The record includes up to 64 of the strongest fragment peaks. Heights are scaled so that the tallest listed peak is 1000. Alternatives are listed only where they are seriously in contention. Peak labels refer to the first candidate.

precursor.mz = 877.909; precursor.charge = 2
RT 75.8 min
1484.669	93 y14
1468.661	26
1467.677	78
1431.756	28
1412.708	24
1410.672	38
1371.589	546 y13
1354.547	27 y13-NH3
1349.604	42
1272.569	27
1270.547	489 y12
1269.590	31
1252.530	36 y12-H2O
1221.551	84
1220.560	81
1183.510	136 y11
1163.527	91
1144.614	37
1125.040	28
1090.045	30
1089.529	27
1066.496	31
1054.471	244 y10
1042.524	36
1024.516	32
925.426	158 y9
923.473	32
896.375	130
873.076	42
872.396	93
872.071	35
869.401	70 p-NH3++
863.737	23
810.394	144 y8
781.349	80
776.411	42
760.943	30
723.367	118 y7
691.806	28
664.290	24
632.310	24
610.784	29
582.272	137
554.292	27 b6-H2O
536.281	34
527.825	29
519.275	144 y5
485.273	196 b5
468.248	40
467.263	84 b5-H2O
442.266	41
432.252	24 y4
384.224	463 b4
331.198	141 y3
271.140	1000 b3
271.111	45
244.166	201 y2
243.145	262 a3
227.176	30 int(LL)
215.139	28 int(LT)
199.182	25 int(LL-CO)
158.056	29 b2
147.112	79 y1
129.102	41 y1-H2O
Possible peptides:
1. [+43.0058]-GGLLTSEEDSGFSTSPK (prob. 0.99)
Calculated monoisotopic mass: 1753.8006 Da
Matched intensity: 74%
Precursor neutral mass: 1753.803 Da
Stretches of unproven order: G1-G2, G11-F12

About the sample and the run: The specimen is from Homo sapiens. Sample details: strain: U2OS; treatment: hydroxyurea; time: 2 h; extract: His10-SUMO-2 conjugate purification (denaturing). The proteins were cleaved with trypsin. The fragments were produced by HCD.